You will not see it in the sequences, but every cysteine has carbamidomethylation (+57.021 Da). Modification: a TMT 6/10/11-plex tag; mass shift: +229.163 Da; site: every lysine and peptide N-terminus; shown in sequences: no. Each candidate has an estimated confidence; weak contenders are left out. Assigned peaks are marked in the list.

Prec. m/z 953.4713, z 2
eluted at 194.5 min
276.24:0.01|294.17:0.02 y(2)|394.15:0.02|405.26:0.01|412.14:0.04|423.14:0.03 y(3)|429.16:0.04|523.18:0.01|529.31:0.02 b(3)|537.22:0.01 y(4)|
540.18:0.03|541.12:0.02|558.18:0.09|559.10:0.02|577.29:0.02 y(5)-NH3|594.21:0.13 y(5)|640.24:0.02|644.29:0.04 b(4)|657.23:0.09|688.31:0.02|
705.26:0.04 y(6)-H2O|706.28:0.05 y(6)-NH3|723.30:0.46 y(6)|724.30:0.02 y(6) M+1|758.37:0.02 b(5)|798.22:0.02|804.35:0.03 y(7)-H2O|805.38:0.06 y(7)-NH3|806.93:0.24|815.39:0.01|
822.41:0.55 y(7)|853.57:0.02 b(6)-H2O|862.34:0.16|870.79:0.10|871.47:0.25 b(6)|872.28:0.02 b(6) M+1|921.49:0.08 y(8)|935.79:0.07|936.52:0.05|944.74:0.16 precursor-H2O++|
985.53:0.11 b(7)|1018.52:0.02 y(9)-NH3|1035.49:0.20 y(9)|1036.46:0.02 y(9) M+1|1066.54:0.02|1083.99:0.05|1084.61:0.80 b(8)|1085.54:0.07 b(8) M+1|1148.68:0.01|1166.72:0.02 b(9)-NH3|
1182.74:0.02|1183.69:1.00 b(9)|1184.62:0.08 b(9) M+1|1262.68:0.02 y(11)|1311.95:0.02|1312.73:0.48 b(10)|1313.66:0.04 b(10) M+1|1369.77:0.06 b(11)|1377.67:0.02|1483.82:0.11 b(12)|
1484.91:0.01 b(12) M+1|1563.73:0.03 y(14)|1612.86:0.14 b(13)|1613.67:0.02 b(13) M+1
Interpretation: LGEDNINVVEGNEQF
P(correct): 99%
Chemical formula: C79[13C]4H129N20[15N]O30; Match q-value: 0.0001; Protein match: Serine protease 1 (PRSS1, P00760); Organism: Bos taurus; Termini: one end was not made by the enzyme

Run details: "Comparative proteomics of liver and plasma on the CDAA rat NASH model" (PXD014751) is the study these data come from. Taxonomy: Rattus norvegicus. Conditions of this sample: strain: Han Wistar (RjHan:WI); time: 12 weeks on diet; diet: CDAA and CSAA animals mixed in one TMT plex. The digestion used trypsin. Spectra were acquired by CID fragmentation; the instrument was Orbitrap Fusion Lumos. Low-resolution MS/MS; allow 0.5 m/z on fragment masses.